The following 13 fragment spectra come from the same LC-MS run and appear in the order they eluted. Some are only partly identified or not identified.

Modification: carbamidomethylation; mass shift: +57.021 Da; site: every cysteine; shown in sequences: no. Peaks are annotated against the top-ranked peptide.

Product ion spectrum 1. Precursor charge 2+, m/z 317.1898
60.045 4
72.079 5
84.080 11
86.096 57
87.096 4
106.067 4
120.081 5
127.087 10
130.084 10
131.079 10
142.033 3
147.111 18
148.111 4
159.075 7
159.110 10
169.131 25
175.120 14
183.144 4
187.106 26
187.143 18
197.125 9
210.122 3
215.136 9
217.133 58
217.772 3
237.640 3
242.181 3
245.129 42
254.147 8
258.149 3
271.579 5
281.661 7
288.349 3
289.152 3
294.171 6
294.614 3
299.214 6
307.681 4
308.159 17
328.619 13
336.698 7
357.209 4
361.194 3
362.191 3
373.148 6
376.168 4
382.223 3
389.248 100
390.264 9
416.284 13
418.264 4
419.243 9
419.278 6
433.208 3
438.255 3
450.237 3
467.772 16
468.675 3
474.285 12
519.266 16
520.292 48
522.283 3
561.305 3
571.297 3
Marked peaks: none
Proposed peptides: not identified
Precursor neutral mass: 632.365 Da

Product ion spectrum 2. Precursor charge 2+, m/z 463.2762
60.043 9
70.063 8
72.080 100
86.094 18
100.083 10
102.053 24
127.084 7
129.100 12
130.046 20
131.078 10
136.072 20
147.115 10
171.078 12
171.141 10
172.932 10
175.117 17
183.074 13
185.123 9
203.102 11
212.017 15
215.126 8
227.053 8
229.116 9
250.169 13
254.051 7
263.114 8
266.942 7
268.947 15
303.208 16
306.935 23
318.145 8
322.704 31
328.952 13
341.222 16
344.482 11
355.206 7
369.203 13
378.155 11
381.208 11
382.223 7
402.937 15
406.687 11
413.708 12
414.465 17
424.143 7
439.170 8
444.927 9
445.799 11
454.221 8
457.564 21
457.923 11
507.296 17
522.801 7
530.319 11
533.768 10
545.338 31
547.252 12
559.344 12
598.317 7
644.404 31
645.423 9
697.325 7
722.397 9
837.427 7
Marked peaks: Imm-V 72.080, y4 545.338, y5 644.404, y5^2 322.704, Imm-E 102.053, Imm-L/I 86.094, y1 175.117, y2 303.208, b2 183.074, b4 381.208
Proposed peptides:
1. (-17.03)-QAVVEIKR: 45%
Precursor neutral mass: 924.538 Da

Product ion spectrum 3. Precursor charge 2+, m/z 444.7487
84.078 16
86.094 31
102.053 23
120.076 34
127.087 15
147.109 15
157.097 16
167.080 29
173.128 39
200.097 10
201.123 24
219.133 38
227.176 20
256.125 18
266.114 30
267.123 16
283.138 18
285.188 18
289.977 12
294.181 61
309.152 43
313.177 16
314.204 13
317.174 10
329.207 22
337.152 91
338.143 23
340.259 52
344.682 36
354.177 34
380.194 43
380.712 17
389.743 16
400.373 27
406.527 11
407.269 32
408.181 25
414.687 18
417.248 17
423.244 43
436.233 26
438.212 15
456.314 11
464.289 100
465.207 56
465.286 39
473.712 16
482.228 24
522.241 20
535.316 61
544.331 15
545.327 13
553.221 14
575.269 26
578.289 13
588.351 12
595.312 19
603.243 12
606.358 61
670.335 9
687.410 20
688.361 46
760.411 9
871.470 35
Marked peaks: none
Proposed peptides: no reliable match
Precursor neutral mass: 887.483 Da

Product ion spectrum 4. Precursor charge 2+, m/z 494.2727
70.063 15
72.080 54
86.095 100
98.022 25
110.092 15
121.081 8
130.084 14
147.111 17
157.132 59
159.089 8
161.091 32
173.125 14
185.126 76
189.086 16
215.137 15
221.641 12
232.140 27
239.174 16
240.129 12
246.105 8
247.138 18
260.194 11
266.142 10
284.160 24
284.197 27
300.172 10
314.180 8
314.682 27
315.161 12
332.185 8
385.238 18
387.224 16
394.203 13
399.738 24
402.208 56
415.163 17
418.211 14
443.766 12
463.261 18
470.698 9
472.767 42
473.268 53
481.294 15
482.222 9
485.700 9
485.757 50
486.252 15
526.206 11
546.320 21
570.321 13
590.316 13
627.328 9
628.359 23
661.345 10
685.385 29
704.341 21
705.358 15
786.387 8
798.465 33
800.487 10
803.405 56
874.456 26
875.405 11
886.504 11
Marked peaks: none
Proposed peptides: none found
Precursor neutral mass: 986.531 Da

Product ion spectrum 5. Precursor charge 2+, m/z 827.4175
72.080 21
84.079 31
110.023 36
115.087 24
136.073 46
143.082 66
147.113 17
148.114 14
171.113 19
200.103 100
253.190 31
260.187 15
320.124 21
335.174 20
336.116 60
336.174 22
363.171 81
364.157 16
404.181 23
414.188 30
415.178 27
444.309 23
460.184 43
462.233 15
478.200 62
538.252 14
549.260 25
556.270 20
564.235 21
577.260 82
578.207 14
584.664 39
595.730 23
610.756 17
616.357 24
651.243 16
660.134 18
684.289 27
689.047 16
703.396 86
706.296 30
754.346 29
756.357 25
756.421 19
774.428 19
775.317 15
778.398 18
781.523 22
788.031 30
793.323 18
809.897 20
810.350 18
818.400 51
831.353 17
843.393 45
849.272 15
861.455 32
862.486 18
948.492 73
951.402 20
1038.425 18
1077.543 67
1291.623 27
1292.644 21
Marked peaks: none
Proposed peptides: unknown
Precursor neutral mass: 1652.820 Da

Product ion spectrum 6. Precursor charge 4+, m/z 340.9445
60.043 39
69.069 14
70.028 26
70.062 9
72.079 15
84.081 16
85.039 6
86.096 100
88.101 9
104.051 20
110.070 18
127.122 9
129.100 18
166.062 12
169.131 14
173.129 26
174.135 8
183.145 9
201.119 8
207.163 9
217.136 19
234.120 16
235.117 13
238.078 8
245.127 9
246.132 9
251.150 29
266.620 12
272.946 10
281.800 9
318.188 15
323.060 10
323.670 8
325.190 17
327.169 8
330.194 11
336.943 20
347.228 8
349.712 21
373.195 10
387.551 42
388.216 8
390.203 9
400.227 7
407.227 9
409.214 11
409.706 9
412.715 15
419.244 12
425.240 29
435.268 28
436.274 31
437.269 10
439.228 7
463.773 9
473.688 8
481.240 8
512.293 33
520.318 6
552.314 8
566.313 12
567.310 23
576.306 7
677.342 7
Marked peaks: Imm-L/I 86.096, y10^3 387.551, Imm-S 60.043, y9^2 512.293, a2 173.129, y6^2 349.712, y1-18 129.100, Imm-H 110.070, Imm-K-17 84.081, y7^2 407.227, y3 347.228, int THLS 439.228
Proposed peptides:
1. SIHPLDLTHLSK: 80%
Precursor neutral mass: 1359.749 Da

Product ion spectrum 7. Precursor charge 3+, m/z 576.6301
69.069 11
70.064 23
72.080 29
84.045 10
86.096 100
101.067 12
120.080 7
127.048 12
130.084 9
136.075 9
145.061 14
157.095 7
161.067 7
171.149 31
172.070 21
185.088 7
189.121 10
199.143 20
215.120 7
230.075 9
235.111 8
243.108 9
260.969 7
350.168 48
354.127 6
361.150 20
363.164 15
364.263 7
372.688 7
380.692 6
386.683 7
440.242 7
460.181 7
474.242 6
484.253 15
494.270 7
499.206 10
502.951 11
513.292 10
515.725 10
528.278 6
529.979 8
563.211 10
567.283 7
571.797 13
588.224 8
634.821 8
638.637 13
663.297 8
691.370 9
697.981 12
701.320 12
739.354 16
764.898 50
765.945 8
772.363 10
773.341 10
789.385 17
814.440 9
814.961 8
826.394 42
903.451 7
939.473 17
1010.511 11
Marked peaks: Imm-L/I 86.096, y7 826.394, Imm-V 72.080, b2 172.070, b8 789.385, y8 939.473, y6 739.354, int YAQ 363.164, b7-17 701.320, y9 1010.511, Imm-Q-17 84.045, b8-17 772.363, y1-17 130.084, b3 243.108, Imm-Y 136.075, b5-17 460.181
Proposed peptides:
1. GNAYAQIAISTNDVYK: 90%
Precursor neutral mass: 1726.868 Da

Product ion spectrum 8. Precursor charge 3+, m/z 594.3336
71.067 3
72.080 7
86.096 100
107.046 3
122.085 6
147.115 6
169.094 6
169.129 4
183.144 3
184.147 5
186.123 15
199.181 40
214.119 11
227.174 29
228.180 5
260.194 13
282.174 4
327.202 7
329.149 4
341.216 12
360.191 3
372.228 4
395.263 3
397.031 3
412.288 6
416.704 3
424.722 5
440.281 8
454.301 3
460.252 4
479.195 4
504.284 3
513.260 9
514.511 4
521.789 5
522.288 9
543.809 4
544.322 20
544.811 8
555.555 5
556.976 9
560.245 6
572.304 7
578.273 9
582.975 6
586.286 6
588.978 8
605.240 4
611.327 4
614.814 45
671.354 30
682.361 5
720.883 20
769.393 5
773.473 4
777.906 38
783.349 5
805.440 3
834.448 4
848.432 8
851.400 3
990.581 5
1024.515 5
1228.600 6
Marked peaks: none
Proposed peptides: unidentified
Precursor neutral mass: 1779.979 Da

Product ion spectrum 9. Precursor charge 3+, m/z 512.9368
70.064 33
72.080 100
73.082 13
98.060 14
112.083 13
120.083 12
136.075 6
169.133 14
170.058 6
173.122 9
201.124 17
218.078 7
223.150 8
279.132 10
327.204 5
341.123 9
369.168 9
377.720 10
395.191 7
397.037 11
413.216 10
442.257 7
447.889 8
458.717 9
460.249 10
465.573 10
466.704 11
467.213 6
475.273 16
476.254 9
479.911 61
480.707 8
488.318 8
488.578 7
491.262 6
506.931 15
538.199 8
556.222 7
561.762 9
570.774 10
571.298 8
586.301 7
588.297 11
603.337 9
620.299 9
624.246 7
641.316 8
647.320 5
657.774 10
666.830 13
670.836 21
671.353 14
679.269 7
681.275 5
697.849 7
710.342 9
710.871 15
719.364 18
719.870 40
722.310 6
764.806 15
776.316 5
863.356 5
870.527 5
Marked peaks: none
Proposed peptides: not identified
Precursor neutral mass: 1535.789 Da

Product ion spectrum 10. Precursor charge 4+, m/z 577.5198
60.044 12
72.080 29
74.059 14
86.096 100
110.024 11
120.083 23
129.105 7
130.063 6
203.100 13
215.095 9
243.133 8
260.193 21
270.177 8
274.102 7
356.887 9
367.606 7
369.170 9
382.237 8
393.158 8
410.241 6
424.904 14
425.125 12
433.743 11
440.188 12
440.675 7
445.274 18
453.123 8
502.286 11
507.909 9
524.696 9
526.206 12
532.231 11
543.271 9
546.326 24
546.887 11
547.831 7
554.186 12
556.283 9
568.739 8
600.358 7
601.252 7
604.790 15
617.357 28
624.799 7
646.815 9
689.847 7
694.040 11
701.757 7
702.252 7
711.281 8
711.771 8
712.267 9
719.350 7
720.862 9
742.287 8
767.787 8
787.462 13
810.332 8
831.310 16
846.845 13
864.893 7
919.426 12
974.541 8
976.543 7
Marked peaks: none
Proposed peptides: no confident match
Precursor neutral mass: 2306.050 Da

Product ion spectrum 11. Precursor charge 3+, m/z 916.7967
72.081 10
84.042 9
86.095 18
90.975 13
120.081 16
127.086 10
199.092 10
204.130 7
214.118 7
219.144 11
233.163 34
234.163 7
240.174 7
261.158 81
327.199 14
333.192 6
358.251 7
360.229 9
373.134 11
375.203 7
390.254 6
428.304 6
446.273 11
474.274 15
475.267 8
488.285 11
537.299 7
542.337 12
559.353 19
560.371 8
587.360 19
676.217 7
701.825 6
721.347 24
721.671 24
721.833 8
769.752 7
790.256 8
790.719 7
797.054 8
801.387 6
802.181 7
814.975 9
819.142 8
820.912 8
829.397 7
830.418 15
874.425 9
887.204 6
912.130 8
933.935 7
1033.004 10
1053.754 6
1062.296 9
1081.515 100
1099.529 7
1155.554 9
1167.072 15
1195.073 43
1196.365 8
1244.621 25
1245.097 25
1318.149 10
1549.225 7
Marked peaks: y18^2 1081.515, b2 261.158, y21^2 1195.073, a2 233.163, y22^2 1244.621, b6 587.360, Imm-L/I 86.095, Imm-F 120.081, b5 474.274, y17^2 1033.004, Imm-V 72.081, y23^2 1318.149, b3 360.229, y21^3 797.054, int VGG 214.118, y15^2 933.935
Proposed peptides:
1. IFVGGLPPTLTEEGFREYFEAYGR: 90%
Precursor neutral mass: 2747.368 Da

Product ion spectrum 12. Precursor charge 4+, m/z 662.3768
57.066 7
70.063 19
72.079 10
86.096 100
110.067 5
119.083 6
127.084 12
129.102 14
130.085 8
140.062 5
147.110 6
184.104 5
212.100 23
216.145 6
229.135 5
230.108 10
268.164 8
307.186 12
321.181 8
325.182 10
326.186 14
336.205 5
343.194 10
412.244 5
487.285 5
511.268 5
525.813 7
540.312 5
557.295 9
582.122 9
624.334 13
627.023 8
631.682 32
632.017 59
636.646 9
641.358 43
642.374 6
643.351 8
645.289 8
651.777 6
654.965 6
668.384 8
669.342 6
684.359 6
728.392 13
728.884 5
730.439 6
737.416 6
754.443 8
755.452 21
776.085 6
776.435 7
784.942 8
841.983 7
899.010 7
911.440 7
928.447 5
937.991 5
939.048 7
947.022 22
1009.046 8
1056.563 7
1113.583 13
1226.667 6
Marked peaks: none
Proposed peptides: no reliable match
Precursor neutral mass: 2645.478 Da

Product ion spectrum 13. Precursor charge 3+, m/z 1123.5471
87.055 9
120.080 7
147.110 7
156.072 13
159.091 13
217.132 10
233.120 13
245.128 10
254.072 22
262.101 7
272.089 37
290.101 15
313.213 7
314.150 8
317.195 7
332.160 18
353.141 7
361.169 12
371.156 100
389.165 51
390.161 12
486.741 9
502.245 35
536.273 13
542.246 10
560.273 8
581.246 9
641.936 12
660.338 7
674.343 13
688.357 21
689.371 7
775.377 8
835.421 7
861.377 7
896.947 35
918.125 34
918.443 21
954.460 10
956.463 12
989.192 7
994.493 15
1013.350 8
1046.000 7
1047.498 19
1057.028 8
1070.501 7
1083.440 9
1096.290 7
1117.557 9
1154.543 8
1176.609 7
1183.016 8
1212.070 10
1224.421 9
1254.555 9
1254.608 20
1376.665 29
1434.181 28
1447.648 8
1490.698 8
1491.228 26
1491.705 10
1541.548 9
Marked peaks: none
Proposed peptides: unassigned
Precursor neutral mass: 3367.619 Da

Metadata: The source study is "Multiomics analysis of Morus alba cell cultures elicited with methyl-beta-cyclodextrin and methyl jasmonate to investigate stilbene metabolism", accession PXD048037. The sample material stems from Morus alba. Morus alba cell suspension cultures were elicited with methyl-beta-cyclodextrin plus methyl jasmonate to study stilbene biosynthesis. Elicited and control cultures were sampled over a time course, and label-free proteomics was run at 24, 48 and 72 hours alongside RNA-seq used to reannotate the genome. Sample details: material: suspension culture cells; extract: total protein, phenol extraction, tryptic digest. The protease used was trypsin. Acquired on 6550 iFunnel Q-TOF LC/MS with CID.